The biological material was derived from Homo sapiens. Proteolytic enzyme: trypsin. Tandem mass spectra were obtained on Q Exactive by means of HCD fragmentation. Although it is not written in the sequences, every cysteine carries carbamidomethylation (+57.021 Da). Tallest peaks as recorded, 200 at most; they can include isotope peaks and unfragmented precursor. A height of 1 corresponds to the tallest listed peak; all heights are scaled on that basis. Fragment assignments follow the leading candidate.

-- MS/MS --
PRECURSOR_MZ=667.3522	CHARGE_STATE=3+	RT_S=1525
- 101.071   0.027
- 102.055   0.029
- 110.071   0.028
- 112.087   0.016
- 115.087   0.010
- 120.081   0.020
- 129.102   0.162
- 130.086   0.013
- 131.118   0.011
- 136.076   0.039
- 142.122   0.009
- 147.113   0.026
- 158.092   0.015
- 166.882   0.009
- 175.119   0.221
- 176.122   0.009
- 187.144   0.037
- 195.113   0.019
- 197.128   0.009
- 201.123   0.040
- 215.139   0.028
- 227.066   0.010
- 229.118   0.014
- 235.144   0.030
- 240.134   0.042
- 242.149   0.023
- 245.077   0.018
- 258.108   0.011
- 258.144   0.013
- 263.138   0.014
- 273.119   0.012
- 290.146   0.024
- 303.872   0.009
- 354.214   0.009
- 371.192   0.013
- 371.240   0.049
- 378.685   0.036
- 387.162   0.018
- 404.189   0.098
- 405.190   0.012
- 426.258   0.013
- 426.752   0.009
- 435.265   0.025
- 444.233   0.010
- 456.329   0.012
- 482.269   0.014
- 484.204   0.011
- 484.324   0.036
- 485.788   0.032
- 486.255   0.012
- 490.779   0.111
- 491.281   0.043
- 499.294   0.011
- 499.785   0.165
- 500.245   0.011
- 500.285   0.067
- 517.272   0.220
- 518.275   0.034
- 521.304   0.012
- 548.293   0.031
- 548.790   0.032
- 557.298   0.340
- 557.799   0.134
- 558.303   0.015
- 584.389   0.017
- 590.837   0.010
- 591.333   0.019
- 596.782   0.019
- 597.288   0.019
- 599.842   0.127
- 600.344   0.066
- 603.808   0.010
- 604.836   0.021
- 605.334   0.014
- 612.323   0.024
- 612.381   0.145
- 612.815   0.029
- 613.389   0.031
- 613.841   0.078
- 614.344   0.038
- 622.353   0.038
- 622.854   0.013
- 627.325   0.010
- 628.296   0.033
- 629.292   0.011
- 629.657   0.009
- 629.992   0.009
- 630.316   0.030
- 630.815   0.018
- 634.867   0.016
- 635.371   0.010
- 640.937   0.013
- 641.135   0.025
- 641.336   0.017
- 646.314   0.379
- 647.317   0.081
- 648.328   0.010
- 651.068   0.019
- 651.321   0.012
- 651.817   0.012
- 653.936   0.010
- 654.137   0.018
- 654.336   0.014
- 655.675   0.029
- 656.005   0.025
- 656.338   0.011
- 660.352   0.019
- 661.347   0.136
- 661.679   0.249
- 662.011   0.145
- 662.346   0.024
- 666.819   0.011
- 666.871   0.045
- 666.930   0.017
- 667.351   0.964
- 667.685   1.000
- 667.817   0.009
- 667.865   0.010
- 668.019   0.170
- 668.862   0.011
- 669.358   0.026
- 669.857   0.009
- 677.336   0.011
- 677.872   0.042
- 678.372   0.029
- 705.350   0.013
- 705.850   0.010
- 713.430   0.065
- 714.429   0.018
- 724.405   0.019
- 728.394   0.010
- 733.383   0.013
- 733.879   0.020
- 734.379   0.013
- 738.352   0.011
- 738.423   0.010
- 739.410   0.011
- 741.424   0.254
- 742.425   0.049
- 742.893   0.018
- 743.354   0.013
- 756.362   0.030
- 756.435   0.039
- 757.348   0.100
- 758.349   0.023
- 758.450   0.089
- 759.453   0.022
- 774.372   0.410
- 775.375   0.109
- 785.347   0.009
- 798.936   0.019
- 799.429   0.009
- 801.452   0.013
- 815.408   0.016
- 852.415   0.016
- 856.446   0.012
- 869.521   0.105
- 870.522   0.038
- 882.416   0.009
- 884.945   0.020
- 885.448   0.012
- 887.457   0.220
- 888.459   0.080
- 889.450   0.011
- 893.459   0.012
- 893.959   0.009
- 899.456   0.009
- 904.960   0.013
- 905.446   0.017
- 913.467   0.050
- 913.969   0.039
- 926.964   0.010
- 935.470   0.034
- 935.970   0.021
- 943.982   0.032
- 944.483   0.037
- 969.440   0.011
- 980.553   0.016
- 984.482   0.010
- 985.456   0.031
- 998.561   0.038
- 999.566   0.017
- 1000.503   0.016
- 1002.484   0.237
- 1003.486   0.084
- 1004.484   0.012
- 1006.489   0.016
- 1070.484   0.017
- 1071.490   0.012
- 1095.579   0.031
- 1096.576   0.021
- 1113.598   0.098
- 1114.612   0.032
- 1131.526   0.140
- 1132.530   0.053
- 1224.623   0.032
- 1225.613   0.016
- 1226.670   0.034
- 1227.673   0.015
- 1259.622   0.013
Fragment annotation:
| m/z | ion |
|---|---|
| 175.12 | y_1 +R |
| 290.15 | y_2 +D |
| 404.19 | y_3 +N |
| 517.27 | y_4 +L |
| 646.31 | y_5 +E |
| 774.37 | y_6 +Q |
| 887.46 | y_7 +L |
| 444.23 | y_7++ |
| 1002.48 | y_8 +D |
| 1131.53 | y_9 +E |
| 1259.62 | y_10 +K |
| 630.32 | y_10++ |
| 815.41 | y_13++ +LQE |
| 893.46 | y_14++ +R |
| 943.98 | y_15++ +T |
| 629.66 | y_15+++ |
| 215.14 | b_2 +IT |
| 371.24 | b_3 +R |
| 484.32 | b_4 +L |
| 612.38 | b_5 +Q |
| 741.42 | b_6 +E |
| 869.52 | b_7 +K |
| 435.27 | b_7++ |
| 998.56 | b_8 +E |
| 499.79 | b_8++ |
| 1113.60 | b_9 +D |
| 557.30 | b_9++ |
| 1226.67 | b_10 +L |
| 613.84 | b_10++ |
| 677.87 | b_11++ +Q |
| 798.94 | b_13++ +EL |
| 913.47 | b_15++ +ND |
| 158.09 | y_1-NH3 |
| 273.12 | y_2-NH3 |
| 387.16 | y_3-NH3 |
| 500.25 | y_4-NH3 |
| 629.29 | y_5-NH3 |
| 756.36 | y_6-H2O |
| 757.35 | y_6-NH3 |
| 378.69 | y_6-H2O++ |
| 984.48 | y_8-H2O |
| 985.46 | y_8-NH3 |
| 884.95 | y_14-NH3++ |
| 935.47 | y_15-NH3++ |
| 197.13 | b_2-H2O |
| 354.21 | b_3-NH3 |
| 724.41 | b_6-NH3 |
| 426.26 | b_7-H2O++ |
| 426.75 | b_7-NH3++ |
| 980.55 | b_8-H2O |
| 490.78 | b_8-H2O++ |
| 1095.58 | b_9-H2O |
| 548.29 | b_9-H2O++ |
| 548.79 | b_9-NH3++ |
| 604.84 | b_10-H2O++ |
| 669.36 | b_11-NH3++ |
| 733.38 | b_12-H2O++ |
| 733.88 | b_12-NH3++ |
| 904.96 | b_15-NH3++ |
| 187.14 | a_2 |
| 456.33 | a_4 |
| 584.39 | a_5 |
| 713.43 | a_6 |
| 661.35 | precursor-H2O+++ |
| 661.68 | precursor-NH3+++ |
| 667.35 | precursor+++ |
| 201.12 | int DL-CO |
| 227.07 | int ED-H2O |
| 229.12 | int DL |
| 240.13 | int EK-H2O |
| 242.15 | int LQ |
| 245.08 | int ED |
| 258.11 | int QE |
| 258.14 | int EK |
| 371.19 | int LQE |
| 486.26 | int KEDL |
| 499.29 | int TRLQ |
| 101.07 | immonium Q |
| 102.06 | immonium E |
| 112.09 | immonium R-NH3 |
| 176.12 | y_1 13C |
| 405.19 | y_3 13C |
| 491.28 | b_8-H2O++ 13C |
| 500.29 | b_8++ 13C |
| 518.28 | y_4 13C |
| 557.80 | b_9++ 13C |
| 558.30 | b_9++ 13C2 |
| 605.33 | b_10-H2O++ 13C |
| 613.39 | b_5 13C |
| 614.34 | b_10++ 13C |
| 629.99 | y_15+++ 13C |
| 630.82 | y_10++ 13C |
| 647.32 | y_5 13C |
| 662.01 | precursor-NH3+++ 13C |
| 662.35 | precursor-NH3+++ 13C2 |
| 667.69 | precursor+++ 13C |
| 668.02 | precursor+++ 13C2 |
| 669.86 | b_11-NH3++ 13C |
| 678.37 | b_11++ 13C |
| 714.43 | a_6 13C |
| 734.38 | b_12-NH3++ 13C |
| 742.43 | b_6 13C |
| 758.35 | y_6-NH3 13C |
| 775.38 | y_6 13C |
| 870.52 | b_7 13C |
| 885.45 | y_14-NH3++ 13C |
| 888.46 | y_7 13C |
| 893.96 | y_14++ 13C |
| 913.97 | b_15++ 13C |
| 935.97 | y_15-NH3++ 13C |
| 944.48 | y_15++ 13C |
| 999.57 | b_8 13C |
| 1003.49 | y_8 13C |
| 1004.48 | y_8 13C2 |
| 1096.58 | b_9-H2O 13C |
| 1132.53 | y_9 13C |
| 1227.67 | b_10 13C |
Plausible peptides:
#1 ITRLQEKEDLQELNDR | high
Formula: C83H142N26O31; Theoretical neutral mass: 1999.0334 Da; Explained intensity: 83%; Bond coverage: 15 of 15; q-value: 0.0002; Measured neutral mass: 1999.035 Da